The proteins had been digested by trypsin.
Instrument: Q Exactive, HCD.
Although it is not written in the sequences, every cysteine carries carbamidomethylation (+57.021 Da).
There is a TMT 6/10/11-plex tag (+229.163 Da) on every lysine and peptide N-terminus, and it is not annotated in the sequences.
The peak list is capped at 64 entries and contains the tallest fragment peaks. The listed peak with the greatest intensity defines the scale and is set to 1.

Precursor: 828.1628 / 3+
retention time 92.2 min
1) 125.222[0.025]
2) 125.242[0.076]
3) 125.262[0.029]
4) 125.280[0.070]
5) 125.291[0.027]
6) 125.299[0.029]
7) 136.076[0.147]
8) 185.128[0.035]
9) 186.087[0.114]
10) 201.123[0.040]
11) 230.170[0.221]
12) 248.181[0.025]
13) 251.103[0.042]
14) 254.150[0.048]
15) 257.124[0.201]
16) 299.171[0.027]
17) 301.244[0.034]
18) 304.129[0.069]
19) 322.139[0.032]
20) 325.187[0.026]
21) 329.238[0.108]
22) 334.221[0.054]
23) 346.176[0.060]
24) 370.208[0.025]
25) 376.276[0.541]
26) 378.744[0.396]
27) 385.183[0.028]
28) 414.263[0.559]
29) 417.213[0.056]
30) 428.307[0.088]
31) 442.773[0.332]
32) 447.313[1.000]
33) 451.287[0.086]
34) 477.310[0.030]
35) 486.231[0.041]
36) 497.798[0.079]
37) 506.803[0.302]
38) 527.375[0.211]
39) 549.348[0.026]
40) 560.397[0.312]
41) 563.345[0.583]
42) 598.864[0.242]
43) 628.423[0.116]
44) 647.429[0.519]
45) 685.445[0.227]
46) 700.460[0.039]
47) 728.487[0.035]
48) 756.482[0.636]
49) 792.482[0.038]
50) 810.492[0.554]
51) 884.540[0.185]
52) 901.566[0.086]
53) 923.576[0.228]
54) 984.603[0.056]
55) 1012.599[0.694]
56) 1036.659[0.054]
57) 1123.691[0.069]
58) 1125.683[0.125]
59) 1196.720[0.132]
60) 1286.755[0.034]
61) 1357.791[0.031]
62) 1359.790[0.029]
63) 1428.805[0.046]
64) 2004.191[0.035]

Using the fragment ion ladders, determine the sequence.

The precursor sits at m/z 828.1628 with charge 3+, so the neutral mass is 2481.467 Da.

Series: y; read from: C-terminus; start: water plus a proton (19.018):
y1 376.276: +357.258 = K(+229.16)
y2 447.313: +71.037 = A
y3 560.397: +113.084 = L/I
y4 647.429: +87.032 = S
y5 810.492: +163.063 = Y
y6 923.576: +113.084 = L/I
y7 1036.659: +113.083 = L/I
y8 1123.691: +87.032 = S
y9 1286.755: +163.064 = Y
y10 1357.791: +71.036 = A
What remains between the final y ion and the whole peptide (MH+)? 1124.68 = a gap (residues unknown)

b-ion series, N-terminus onward, starting at 1.007 (a proton):
b1 329.238: +328.231 = V with the terminal +229.16
b2 428.307: +99.069 = V
b3 527.375: +99.068 = V
b4 628.423: +101.048 = T
b5 685.445: +57.022 = G
b6 756.482: +71.037 = A
b ion 884.540: +128.058 = a mass that would fit Q, or A + G
b ion 1012.599: +128.059 = Q
b ion 1125.683: +113.084 = L/I
b ion 1196.720: +71.037 = A
b ion 1359.790: +163.070 = Y

Sequence with mass gaps: VVVTGA<128.058>QLAYSLLYSLAK. Mass does not tell L from I, so L stands for either.

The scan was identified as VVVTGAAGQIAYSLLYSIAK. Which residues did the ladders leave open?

Gap 128.058 -> AG (128.059)
Calculated mass 2481.461 Da; observed 2481.467 Da.

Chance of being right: 0.99
Matched peaks:
immonium Y 136.076
IA internal 185.128
GQ internal 186.087
VT internal 201.123
whole tag 230.170
YS internal 251.103
AGQ internal 257.124
GQI internal 299.171
a(1) 301.244
AYS-H2O internal 304.129
AYS internal 322.139
b(1) 329.238
AGQI internal 370.208
y(1) 376.276
b(2) 428.307
y(2) 447.313
b(3) 527.375
y(3) 560.397
b(4) 628.423
y(4) 647.429
b(5) 685.445
a(6) 728.487
b(6) 756.482
y(5)-H2O 792.482
y(5) 810.492
b(8) 884.540
y(6) 923.576
a(9) 984.603
b(9) 1012.599
y(7) 1036.659
y(8) 1123.691
b(10) 1125.683
b(11) 1196.720
y(9) 1286.755
y(10) 1357.791
b(12) 1359.790
b(13)-H2O 1428.805